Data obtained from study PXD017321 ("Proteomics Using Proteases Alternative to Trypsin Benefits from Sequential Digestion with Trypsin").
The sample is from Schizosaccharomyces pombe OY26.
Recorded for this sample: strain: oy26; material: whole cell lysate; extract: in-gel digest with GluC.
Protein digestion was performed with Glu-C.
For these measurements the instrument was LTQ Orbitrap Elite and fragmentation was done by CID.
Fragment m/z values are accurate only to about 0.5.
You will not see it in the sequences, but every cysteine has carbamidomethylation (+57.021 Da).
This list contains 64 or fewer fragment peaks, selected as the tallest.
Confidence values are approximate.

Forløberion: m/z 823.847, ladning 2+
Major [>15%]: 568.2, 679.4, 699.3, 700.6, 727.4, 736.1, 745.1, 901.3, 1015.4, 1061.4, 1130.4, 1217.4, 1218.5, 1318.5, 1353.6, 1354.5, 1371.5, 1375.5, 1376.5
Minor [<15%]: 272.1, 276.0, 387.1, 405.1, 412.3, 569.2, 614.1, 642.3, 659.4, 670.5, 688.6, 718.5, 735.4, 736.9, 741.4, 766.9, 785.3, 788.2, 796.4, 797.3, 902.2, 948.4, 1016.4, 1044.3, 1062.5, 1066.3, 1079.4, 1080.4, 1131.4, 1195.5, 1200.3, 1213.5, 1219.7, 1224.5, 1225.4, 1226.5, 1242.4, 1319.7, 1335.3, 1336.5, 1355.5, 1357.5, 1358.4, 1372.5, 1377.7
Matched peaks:
276.0  y2
405.1  y3
568.2  y4
699.3  y5
901.3  y7
1015.4  y8
1130.4  y9
1217.4  y10
1318.5  y11
1375.5  y12
745.1  y13 2+
272.1  b3
948.4  b10
1079.4  b11
1242.4  b12
1371.5  b13
387.1  y3-H2O
1200.3  y10-NH3
1357.5  y12-H2O
679.4  y12-H2O 2+
412.3  b5-H2O
1061.4  b11-H2O
1224.5  b12-H2O
569.2  y4 isotope
902.2  y7 isotope
1016.4  y8 isotope
1062.5  b11-H2O isotope
1080.4  b11 isotope
1131.4  y9 isotope
1218.5  y10 isotope
1319.7  y11 isotope
1372.5  b13 isotope
1376.5  y12 isotope
Peptide: SALGTSDNSDMYEKE (prob. 0.99)
Backbone bonds with an ion: 11 of 14
Organism: Schizosaccharomyces pombe